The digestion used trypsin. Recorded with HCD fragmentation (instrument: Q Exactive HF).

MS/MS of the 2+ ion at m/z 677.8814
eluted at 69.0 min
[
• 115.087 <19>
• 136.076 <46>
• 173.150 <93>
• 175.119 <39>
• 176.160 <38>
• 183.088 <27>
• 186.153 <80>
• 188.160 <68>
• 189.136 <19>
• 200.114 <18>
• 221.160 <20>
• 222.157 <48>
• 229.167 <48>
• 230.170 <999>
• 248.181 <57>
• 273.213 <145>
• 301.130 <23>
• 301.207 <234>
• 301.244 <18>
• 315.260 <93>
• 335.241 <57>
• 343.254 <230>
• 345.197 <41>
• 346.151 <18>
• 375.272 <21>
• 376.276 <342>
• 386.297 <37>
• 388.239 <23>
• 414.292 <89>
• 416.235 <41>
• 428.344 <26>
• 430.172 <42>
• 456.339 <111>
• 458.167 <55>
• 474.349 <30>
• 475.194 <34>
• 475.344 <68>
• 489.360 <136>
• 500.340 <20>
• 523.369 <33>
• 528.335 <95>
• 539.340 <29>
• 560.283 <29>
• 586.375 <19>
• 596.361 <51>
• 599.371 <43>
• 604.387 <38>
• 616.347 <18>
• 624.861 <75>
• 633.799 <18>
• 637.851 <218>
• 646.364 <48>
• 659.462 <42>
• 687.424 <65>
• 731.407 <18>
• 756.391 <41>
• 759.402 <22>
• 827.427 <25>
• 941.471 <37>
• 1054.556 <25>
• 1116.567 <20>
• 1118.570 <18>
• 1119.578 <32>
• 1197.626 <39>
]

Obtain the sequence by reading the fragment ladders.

At charge 2+, a precursor m/z of 677.8814 gives a neutral mass of 1353.748 Da.

With water plus a proton (19.018) as the starting point, the y ladder from the C-terminus reads:
y1 376.276: +357.258 = K(+229.16)
y2 539.340: +163.064 = Y
y3 596.361: +57.021 = G
y4 756.391: +160.030 = C(+57.02)
y5 827.427: +71.036 = A
y6 941.471: +114.044 = N
y7 1054.556: +113.085 = L/I
Final y -> MH+: 300.20 = A with the terminal +229.16

b series, reading in from the N-terminus, initial value a proton (1.007):
b1 301.207: +300.200 = A with the terminal +229.16
b2 414.292: +113.085 = L/I
b3 528.335: +114.043 = N
b4 599.371: +71.036 = A
b5 759.402: +160.031 = C(+57.02)
Last b ion to MH+ minus water: 577.34 = unidentified residues

It matches [TMT6plex]-ALNAC[Carbamidomethyl]GYK[TMT6plex], which is 1353.748 Da by calculation. The ladders do not distinguish L from I.

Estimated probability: 0.99
Ion assignments:
ion	m/z
tag ion	230.170
y1	376.276
b1	301.207
a1	273.213
b3	528.335
b2	414.292
y3	596.361
imm(Y)	136.076
b4	599.371
y4	756.391
a2	386.297
y6	941.471
y2	539.340
y5	827.427
y7	1054.556
b5	759.402
a3	500.340
a5	731.407